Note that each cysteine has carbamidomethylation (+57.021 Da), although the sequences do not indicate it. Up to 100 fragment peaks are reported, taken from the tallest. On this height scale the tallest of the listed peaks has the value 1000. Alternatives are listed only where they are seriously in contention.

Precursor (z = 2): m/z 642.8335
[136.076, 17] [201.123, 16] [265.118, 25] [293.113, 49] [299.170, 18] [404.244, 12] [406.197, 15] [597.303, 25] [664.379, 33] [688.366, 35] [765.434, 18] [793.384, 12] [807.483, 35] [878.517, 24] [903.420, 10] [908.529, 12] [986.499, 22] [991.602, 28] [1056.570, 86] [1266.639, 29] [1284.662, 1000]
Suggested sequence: R[+10.0083]APFDLFENR[+10.0083], tentative
Neutral mass: 1283.652 Da
Peaks accounted for: precursor 1284.662 | y5 688.366 | b5 597.303 | b8 986.499 | y2 299.170

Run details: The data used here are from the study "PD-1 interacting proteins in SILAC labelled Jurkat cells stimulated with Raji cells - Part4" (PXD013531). Taxonomy: Homo sapiens. Jurkat-PD-1-OST cells mixed with SILAC heavy (Lys8/Arg10) Raji cells plus SEE, lysed in n-dodecyl-β-maltoside, Strep-Tactin affinity purification, trypsin digestion; Orbitrap Fusion Lumos HCD data-dependent acquisition. Sample details: strain: Jurkat T cells with heavy-labelled Raji B cells; material: PD-1-OST affinity-purified complexes from cell lysate; extract: Strep-Tactin affinity purification. enzyme=trypsin. MS/MS acquired on Orbitrap Fusion Lumos. The peak lists were processed by MaxQuant, which moves fragments of known charge to their 1+ m/z.